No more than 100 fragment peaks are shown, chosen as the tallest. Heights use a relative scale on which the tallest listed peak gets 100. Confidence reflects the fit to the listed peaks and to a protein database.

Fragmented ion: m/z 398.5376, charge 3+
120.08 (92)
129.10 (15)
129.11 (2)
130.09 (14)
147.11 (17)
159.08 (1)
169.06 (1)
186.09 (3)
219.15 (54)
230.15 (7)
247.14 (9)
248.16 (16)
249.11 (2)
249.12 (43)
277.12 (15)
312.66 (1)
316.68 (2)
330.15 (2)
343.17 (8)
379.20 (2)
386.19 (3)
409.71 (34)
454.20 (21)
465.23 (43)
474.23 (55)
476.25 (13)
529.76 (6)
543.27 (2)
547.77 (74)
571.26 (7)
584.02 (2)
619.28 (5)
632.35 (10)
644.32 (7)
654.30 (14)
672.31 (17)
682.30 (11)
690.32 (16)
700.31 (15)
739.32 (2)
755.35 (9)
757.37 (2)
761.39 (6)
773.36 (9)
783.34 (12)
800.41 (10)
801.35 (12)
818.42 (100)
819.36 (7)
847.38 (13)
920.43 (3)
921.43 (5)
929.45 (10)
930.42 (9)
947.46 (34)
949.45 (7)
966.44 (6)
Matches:
  VFEGERPMTK	0.99
Modifications: none; Calculated mass: 1192.5910 Da; Mass error: -0.1 ppm; Bond coverage: 9 of 9; Order not shown by the fragments: none
Matched peaks: y7 (818.42), imm. F (120.08), y9^2 (547.77), y8^2 (474.23), a2 (219.15), internal-FE-28 (249.12), y8-18^2 (465.23), y7^2 (409.71), y8 (947.46), y1 (147.11), y2 (248.16), y1-18 (129.10), internal-FE (277.12), y1-17 (130.09), y4 (476.25), y7-18 (800.41), y8-18 (929.45), y5 (632.35), b2 (247.14), y8-17 (930.42), internal-GER (343.17), y2-18 (230.15), y6 (761.39), internal-PMT (330.15), y3 (379.20), y5^2 (316.68)

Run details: Material from Spironucleus salmonicida was analysed. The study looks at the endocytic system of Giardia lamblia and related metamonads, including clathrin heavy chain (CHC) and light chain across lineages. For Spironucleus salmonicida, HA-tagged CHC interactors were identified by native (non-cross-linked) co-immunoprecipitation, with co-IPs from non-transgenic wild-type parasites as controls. The sample: extract: native anti-HA co-immunoprecipitation eluate. The protein sample was treated with trypsin for digestion. Recorded on Orbitrap Fusion Lumos.